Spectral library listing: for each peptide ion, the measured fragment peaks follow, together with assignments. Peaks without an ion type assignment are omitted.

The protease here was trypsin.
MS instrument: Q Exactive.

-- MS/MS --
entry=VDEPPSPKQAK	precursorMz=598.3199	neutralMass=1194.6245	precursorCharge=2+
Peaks
852.495(999) "y8"
129.102(910) "y1-H2O"
215.103(678) "b2"
187.108(447) "a2"
737.431(361) "y7-H2O"
755.442(350) "y7"
200.139(187) "y2-H2O"
201.123(180) "y2-NH3"
981.532(146) "y9"
147.113(108) "y1"
1096.563(101) "y10"
963.525(93) "y9-H2O"
P(correct): 99%

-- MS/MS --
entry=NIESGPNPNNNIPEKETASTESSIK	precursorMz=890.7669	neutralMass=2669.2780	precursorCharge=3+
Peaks
200.139(999) "a2"
228.134(370) "b2"
1406.700(332) "y13"
129.102(180) "y1-H2O"
212.103(176) "internal PN"
440.188(156) "internal NPNN"
553.273(154) "internal PNNNI"
357.177(137) "b3"
979.987(126) "y18 2+"
751.384(99) "y7"
703.854(96) "y13 2+"
923.466(96) "y9"
434.260(90) "y4"
1052.514(76) "y10"
211.108(69) "b2-NH3"
822.420(66) "y8"
147.113(60) "y1"
326.146(56) "internal NPN"
269.125(54) "internal GPN"
347.230(51) "y3"
227.103(51) "internal PE"
340.150(46) "b3-NH3"
664.357(46) "y6"
355.199(42) "internal PEK"
260.196(41) "y2"
1180.601(40) "y11"
971.478(35) "y18-NH3 2+"
1388.693(34) "y13-H2O"
130.086(34) "y1-NH3"
484.244(34) "internal PEKE"
199.107(33) "internal PE-CO"
229.095(31) "internal NN"
1085.529(30) "y20 2+"
651.286(27) "internal PNPNNN"
243.133(27) "internal IE"
874.409(27) "b16 2+"
184.109(26) "internal PN-CO"
590.806(24) "y11 2+"
P(correct): 99%

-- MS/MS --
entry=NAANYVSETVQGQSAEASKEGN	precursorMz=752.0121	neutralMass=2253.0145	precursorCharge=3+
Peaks
186.087(999) "b2"
605.290(509) "y6"
447.220(457) "y4"
158.092(426) "a2"
257.124(353) "b3"
734.330(325) "y7"
133.061(287) "y1"
136.076(278) "immonium Y"
616.276(275) "b6-NH3"
892.400(275) "y9"
169.061(261) "b2-NH3"
517.207(242) "b5-NH3"
805.366(219) "y8"
633.301(188) "b6"
716.326(182) "y7-H2O"
349.151(177) "internal ANY"
240.098(166) "b3-NH3"
377.184(159) "internal NYV"
1077.484(152) "y11"
P(correct): 99%

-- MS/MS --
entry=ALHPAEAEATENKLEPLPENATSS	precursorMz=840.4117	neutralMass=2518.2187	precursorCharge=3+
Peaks
322.187(999) "b3"
341.145(444) "internal PEN"
304.177(369) "b3-H2O"
412.181(243) "internal PENA"
705.304(225) "y7"
193.082(170) "y2"
819.399(132) "b8"
890.439(128) "b9"
907.969(123) "b17 2+"
619.320(96) "b6"
802.902(94) "b15 2+"
1234.574(89) "b12"
175.071(86) "y2-H2O"
513.231(85) "internal PENAT"
690.356(81) "b7"
298.139(77) "internal PAE"
1120.528(75) "b11"
498.220(73) "internal PAEAE"
915.440(67) "y9"
622.321(64) "internal PLPENA"
991.491(55) "b10"
687.293(54) "y7-H2O"
369.178(54) "internal PAEA"
688.281(53) "y7-NH3"
973.481(53) "b10-H2O"
294.130(51) "y3"
490.279(50) "b5"
P(correct): 99%